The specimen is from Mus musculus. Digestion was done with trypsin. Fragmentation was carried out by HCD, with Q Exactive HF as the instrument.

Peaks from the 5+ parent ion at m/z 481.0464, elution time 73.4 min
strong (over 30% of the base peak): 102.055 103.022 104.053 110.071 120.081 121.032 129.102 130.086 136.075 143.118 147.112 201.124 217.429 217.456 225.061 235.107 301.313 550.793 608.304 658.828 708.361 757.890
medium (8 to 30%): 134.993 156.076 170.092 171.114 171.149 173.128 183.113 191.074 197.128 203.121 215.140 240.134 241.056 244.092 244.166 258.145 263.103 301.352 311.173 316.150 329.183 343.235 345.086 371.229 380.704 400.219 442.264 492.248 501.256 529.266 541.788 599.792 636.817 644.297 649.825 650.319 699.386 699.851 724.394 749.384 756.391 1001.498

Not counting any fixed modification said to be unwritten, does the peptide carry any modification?
Modifications to report: none.

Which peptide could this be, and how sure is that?
#1 LSGIAAENMVVTDVYNHRFHK (confidence 99%)

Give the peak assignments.
y1 147.112
y5 724.394
y7 1001.498
y7²⁺ 501.256
y8²⁺ 550.793
y9²⁺ 608.304
y10²⁺ 658.828
y11²⁺ 708.361
y12²⁺ 757.890
b2 201.124
b3 258.145
b4 371.229
b5 442.264
b8 756.391
y1-H2O 129.102
y1-NH3 130.086
y9-NH3²⁺ 599.792
y10-H2O²⁺ 649.825
y10-NH3²⁺ 650.319
y11-NH3²⁺ 699.851
y12-NH3²⁺ 749.384
b2-H2O 183.113
b3-H2O 240.134
a2 173.128
a4 343.235
int. GI-CO 143.118
int. GI 171.114
int. EN 244.092
int. VTD 316.150
int. SGIA 329.183
imm. E 102.055
imm. M 104.053
imm. H 110.071
imm. F 120.081
imm. Y 136.075